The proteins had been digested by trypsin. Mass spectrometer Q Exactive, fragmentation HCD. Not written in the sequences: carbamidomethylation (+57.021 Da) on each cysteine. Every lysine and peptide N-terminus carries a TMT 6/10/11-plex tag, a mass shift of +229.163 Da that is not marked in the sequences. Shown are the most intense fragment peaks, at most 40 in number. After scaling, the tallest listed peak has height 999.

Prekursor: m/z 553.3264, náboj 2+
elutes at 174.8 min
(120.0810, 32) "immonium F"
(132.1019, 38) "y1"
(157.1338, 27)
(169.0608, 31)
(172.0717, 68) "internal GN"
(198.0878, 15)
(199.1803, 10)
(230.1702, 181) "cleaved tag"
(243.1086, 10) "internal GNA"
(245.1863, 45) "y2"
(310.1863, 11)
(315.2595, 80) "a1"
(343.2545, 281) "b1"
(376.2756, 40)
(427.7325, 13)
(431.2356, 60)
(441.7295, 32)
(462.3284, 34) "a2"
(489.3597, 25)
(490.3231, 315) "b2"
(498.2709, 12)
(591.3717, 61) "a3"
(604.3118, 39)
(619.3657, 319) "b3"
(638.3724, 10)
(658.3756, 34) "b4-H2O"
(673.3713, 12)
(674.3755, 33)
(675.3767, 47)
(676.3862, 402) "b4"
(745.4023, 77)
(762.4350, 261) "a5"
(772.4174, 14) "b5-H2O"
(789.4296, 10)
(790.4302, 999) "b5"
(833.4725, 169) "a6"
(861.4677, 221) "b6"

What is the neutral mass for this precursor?
Taking the proton mass 1.00728 off the m/z and then multiplying by 2 gives 1104.638 Da.

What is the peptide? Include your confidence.
LFEGNALL
Confidence: very high

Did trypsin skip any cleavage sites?
There are none.

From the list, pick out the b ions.
b1, b2, b3, b4, b5 and b6.

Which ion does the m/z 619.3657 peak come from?
The peak at m/z 619.3657 is assigned to b3, which represents the first 3 residues (LFE), charge 1+.